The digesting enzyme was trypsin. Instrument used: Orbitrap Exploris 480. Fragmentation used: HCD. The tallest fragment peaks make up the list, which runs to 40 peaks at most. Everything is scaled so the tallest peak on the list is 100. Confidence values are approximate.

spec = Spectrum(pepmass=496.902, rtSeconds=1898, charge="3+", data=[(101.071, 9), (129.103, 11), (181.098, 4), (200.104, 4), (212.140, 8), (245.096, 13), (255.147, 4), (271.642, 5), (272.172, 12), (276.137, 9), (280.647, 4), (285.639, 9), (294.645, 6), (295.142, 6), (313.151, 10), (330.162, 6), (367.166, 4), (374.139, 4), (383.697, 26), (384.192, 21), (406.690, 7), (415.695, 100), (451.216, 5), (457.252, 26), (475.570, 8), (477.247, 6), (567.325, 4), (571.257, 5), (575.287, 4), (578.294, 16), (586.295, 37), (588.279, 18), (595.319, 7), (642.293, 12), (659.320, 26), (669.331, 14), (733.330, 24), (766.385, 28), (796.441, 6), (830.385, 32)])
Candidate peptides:
1) KM[+15.9949]PSQAPM[+15.9949]EGQPR (0.99)
Monoisotopic mass: 1487.6861 Da | Explained intensity: 86% | Cleavages seen: 7 of 12 | Measured neutral mass: 1487.684 Da
Ion assignments: y2 (272.172); y4 (457.252); y5 (586.295); y6 (733.330); y6^2+ (367.166); y7 (830.385); y7^2+ (415.695); y8^2+ (451.216); b2 (276.137); b5 (588.279); b5^2+ (294.645); b6 (659.320); b6^2+ (330.162); y2-NH3 (255.147); y6-CH4SO (669.331); y7-CH4SO (766.385); y7-CH4SO^2+ (383.697); y7-H2O^2+ (406.690); b2-CH4SO (212.140); b5-NH3 (571.257); b5-H2O^2+ (285.639); b6-CH4SO (595.319); b6-NH3 (642.293); parent-CH4SO^3+ (475.570); internal QA (200.104); internal M[+15.9949]P (245.096); internal PSQ-H2O (295.142); internal PSQ (313.151); internal PM[+15.9949]E (374.139); immonium Q (101.071)